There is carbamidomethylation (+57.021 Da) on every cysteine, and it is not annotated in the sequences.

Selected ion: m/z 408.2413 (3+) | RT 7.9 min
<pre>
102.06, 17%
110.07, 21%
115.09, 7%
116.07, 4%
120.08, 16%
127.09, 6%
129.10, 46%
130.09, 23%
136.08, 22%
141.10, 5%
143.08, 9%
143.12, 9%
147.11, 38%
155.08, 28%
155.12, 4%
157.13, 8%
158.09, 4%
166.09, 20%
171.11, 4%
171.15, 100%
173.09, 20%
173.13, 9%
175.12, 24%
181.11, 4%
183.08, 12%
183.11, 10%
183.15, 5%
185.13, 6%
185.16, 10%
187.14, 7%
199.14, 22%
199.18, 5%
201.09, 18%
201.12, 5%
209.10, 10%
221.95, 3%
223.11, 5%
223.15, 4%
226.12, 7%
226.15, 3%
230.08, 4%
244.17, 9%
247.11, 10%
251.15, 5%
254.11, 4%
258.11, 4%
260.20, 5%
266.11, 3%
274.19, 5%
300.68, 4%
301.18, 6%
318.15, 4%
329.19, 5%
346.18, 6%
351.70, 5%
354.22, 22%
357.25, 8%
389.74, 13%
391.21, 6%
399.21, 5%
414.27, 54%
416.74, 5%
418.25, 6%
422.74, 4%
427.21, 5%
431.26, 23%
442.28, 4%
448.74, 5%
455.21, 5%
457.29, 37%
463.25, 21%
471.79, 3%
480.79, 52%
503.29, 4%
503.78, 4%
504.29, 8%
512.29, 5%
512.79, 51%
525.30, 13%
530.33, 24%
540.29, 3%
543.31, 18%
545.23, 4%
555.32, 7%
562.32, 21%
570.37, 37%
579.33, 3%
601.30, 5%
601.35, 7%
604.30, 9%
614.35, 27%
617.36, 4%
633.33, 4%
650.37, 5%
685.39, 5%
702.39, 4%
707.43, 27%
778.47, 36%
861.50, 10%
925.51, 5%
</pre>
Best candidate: VVVM[Oxidation]AHLGRPK (near certain, 99%)
Mods: oxidation on M4; Theoretical neutral mass: 1221.7016 Da; Bond coverage: 9 of 10; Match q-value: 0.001; Observed mass: 1221.702 Da
Fragment ions: 110.07 H immonium, 129.10 y(1)-H2O, 130.09 y(1)-NH3, 147.11 y(1), 171.15 a(2), 199.14 b(2), 226.15 y(2)-H2O, 244.17 y(2), 318.15 VM[Oxidation]A internal, 346.18 VVM[Oxidation] internal, 354.22 y(6)++, 389.74 y(7)++, 431.26 y(8)-CH4SO++, 455.21 VM[Oxidation]AH internal, 457.29 y(4), 463.25 y(8)++, 480.79 y(9)-CH4SO++, 512.79 y(9)++, 530.33 y(10)-CH4SO++, 562.32 y(10)++, 570.37 y(5), 707.43 y(6), 778.47 y(7), 861.50 y(8)-CH4SO, 925.51 y(8)

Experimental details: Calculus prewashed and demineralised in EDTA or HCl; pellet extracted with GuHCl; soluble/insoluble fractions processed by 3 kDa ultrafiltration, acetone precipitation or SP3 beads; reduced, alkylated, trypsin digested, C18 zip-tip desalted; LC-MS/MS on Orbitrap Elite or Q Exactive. Sample conditions: organism: Homo sapiens; material: ancient dental calculus; protein fraction: insoluble (GuHCl). Proteolytic enzyme: trypsin.